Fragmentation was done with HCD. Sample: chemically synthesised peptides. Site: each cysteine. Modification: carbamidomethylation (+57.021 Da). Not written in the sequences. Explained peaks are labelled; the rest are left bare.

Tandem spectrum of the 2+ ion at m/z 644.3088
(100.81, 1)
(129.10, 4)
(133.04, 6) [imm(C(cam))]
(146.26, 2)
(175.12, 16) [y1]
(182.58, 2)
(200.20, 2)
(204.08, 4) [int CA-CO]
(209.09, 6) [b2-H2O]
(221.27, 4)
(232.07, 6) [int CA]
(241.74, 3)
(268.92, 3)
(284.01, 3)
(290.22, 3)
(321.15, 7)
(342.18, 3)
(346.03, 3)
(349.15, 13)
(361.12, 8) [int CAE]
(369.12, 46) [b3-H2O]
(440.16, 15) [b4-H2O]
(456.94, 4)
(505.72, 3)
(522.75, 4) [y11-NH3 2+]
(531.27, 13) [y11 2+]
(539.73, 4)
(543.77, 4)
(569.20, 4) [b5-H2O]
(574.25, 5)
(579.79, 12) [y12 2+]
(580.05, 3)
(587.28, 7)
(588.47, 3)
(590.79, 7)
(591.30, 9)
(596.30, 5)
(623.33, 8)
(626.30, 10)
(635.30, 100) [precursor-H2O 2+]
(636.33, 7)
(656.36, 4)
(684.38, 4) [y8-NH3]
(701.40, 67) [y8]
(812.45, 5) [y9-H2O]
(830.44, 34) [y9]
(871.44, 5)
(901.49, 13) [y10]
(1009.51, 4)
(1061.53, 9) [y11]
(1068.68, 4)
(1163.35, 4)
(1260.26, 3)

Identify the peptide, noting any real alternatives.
{"EPCAEGGGGGLKR": "99%"}

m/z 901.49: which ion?
m/z 901.49 is due to y10, that is, the last 10 residues (AEGGGGGLKR), charge 1+.

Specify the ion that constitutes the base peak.
The ion precursor-H2O 2+ gives the peak at m/z 635.30; it corresponds to the whole peptide after loss of water.